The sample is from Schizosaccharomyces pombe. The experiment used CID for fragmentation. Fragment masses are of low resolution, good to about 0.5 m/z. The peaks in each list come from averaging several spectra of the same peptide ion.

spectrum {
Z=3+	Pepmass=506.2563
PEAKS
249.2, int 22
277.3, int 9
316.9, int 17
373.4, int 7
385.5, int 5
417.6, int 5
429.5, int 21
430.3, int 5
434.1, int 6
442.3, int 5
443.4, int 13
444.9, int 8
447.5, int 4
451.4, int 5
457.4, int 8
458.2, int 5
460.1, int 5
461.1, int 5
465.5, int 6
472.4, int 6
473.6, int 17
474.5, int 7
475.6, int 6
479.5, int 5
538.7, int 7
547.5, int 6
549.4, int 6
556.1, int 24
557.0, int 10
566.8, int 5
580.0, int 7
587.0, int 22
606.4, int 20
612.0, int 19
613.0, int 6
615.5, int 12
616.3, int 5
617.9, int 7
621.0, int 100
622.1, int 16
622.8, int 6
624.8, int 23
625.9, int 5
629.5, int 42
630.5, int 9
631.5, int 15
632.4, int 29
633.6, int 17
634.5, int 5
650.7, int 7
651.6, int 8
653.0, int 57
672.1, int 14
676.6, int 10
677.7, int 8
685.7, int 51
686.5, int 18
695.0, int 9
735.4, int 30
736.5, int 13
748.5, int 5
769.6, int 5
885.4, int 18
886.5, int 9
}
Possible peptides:
#1 FEEARDHPQFIK - 99%
Modifications: none | Molecular formula: C69H101N19O20 | Calculated monoisotopic mass: 1515.7470 Da | Intensity explained: 38% | Cleavages seen: 4 of 11 | Source protein: Sulfite reductase [NADPH] subunit beta (sir1, Q1K9C2) | Taxon: Schizosaccharomyces pombe | Order taken from the database: F1-E2, E3-D6, P8-F10, I11-K12
Marked peaks:
249.2,a2+
277.3,b2+
385.5,y6++
556.1,b9++ or y9++
612.0,y10-H2O++
621.0,y10++
629.5,b10++
632.4,y5+
685.7,y11++ or b11++
748.5,b6+
769.6,y6+
885.4,b7+
886.5,b7+ M+1